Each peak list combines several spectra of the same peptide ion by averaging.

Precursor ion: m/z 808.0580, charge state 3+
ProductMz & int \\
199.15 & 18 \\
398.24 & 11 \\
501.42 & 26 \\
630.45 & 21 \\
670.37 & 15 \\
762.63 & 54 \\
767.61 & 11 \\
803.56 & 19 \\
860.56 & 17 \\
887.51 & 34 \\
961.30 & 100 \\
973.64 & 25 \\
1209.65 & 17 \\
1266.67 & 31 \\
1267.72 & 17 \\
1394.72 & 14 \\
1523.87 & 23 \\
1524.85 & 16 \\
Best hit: DSEGLANIVEQGGQHQEEVNLR
Confidence: 0.90
Other contenders: none
Mods: none; Molecular formula: C99H160N32O39; Calculated mass: 2421.1520 Da; Matched intensity: 78%; Residues the ladder does not order: D1-V9, G13-H15, Q16-E17, V19-R22
Labelled peaks: 961.30 y17(2+) or b18(2+) | 762.63 y13(2+) | 887.51 y7 | 1266.67 y11 | 501.42 y4 | 1523.87 y13 | 630.45 y5 | 1209.65 y10 | 1267.72 y11 M+1 | 1524.85 y13 M+1 | 670.37 b7-17 | 1394.72 y12

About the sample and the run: Sample from Zea mays. Tandem mass spectra were obtained by HCD. The fragment scans are low resolution (about ±0.5 m/z).